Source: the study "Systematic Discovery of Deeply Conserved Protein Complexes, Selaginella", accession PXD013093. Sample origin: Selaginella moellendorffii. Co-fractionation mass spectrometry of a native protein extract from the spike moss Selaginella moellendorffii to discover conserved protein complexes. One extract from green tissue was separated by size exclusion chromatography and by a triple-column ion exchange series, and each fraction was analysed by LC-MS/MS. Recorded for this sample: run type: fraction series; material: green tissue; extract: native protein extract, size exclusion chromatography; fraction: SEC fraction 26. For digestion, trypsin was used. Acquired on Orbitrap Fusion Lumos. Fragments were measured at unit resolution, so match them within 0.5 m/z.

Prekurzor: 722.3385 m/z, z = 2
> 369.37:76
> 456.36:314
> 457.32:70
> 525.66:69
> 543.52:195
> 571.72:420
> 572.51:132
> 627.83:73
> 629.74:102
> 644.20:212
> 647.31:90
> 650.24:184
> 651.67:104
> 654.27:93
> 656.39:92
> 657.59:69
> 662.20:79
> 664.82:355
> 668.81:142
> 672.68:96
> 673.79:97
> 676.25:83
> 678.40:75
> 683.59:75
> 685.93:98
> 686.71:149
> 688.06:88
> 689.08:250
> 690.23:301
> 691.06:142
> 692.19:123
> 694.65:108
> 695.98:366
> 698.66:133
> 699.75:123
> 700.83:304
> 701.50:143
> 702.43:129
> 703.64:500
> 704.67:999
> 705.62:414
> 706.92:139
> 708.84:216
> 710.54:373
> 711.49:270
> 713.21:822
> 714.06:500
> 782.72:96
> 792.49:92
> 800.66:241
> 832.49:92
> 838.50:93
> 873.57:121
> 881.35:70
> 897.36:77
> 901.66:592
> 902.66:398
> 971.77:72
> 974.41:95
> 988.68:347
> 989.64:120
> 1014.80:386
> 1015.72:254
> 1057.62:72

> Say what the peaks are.
mz,ion
369.37,y3 +PPR
456.36,y4 +S
571.72,y5 +D
686.71,y6 +D
800.66,y7 +N
901.66,y8 +T
1014.80,y9 +L
629.74,y11^2 +DK
543.52,b5
873.57,b8 +TND
988.68,b9 +D
525.66,b5-H2O
971.77,b9-NH3
1057.62,b10-H2O
713.21,precursor-H2O^2
457.32,y4+i
902.66,y8+i
989.64,b9+i
1015.72,y9+i

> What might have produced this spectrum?
DADKLTNDDSPPR
Est. probability: 99%

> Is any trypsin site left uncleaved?
1 altogether: after K4.